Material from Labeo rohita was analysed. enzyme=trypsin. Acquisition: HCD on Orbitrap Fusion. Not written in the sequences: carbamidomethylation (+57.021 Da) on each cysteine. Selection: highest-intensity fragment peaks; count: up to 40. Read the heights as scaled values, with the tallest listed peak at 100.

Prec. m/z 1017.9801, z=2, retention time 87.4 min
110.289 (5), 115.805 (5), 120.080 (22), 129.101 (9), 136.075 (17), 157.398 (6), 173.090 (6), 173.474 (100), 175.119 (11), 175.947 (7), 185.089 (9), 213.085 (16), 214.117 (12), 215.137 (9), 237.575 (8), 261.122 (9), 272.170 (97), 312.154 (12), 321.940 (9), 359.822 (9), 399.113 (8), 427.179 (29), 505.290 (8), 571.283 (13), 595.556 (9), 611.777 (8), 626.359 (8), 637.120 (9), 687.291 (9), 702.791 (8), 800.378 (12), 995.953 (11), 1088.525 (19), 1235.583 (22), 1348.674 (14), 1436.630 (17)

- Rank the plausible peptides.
  DPVDPYIFTSDTLPSDPR
Match confidence: probable, 90%

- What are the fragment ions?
  120.080	F immonium
136.075	Y immonium
175.119	y1
185.089	a2
213.085	b2
215.137	internal TL
261.122	internal PY
272.170	y2
312.154	b3
427.179	b4
571.283	y5
687.291	b6
800.378	b7
1088.525	y10
1235.583	y11
1348.674	y12

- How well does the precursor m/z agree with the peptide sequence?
  Calculated m/z: 1017.9864; error: -6.2 ppm.

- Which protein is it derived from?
  Protein-glucosylgalactosylhydroxylysine glucosidase (H4Q32_018724, A0ABQ8LFZ3), residues 4 to 21; the same sequence is also encoded elsewhere (other genes: 1).

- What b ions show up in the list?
  b2, b3, b4, b6 and b7.

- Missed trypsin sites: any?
  Missed sites: 0.